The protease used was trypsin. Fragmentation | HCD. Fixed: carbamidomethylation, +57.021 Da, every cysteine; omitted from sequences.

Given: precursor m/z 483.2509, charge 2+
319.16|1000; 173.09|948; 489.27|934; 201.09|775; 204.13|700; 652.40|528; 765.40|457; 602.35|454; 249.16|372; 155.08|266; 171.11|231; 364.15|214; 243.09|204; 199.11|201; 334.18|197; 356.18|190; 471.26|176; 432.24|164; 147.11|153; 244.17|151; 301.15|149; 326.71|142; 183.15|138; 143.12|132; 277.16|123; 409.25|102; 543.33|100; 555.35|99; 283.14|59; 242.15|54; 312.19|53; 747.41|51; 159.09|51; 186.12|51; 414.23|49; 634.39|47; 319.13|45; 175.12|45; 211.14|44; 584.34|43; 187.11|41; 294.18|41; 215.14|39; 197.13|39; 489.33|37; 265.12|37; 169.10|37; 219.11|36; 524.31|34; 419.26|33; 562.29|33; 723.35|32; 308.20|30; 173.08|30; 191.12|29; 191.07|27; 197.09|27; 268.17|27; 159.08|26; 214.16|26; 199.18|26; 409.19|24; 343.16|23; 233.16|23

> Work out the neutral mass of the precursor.
964.487 Da. Working: subtract the proton mass 1.00728 from the m/z, then multiply by 2.

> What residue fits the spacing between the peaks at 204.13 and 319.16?
The gap amounts to 115.03; the matching residue is asparagine (N) with deamidation at residue mass 115.03.

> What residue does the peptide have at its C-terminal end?
Lysine (K).

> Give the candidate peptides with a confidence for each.
1. AEYLGLN(+0.98)GK	0.99

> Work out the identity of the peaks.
{"int. LG-CO": 143.12, "y1": 147.11, "int. LG": 171.11, "a2": 173.09, "y2-H2O": 186.12, "y2-NH3": 187.11, "b2": 201.09, "y2": 204.13, "int. YL-CO": 249.16, "int. YL": 277.16, "y3-H2O": 301.15, "y3": 319.16, "int. YLG": 334.18, "b3": 364.15, "y4-H2O": 414.23, "y4": 432.24, "y5": 489.27, "y6": 602.35}